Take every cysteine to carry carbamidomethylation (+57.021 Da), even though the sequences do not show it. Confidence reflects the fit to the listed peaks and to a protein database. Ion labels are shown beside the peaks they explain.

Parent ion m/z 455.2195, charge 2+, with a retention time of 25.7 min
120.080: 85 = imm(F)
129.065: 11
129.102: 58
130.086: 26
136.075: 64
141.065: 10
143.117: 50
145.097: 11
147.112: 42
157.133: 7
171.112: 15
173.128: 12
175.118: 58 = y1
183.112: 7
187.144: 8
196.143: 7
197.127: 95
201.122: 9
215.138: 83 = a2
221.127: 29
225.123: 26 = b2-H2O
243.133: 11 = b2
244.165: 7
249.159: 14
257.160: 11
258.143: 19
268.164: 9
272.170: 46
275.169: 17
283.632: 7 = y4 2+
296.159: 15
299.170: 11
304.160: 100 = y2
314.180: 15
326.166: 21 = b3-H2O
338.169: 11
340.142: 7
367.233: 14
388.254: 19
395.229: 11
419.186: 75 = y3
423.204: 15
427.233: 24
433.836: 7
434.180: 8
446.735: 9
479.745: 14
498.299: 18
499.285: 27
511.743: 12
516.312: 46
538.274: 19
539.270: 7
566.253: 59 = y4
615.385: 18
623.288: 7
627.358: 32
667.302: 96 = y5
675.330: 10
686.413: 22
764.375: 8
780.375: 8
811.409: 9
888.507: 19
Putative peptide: ELTFDER (prob. 0.99)
Modifications: none
Elemental formula: C39H60N10O15

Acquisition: Derived from Caenorhabditis elegans. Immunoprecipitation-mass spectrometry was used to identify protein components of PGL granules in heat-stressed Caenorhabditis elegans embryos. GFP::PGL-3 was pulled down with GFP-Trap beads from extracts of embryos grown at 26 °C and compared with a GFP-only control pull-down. Conditions of this sample: material: embryos; treatment: heat stress (26 °C); extract: GFP-Trap immunoprecipitation. The sample was digested using trypsin. Fragmentation was carried out by HCD, with Orbitrap Exploris 480 as the instrument.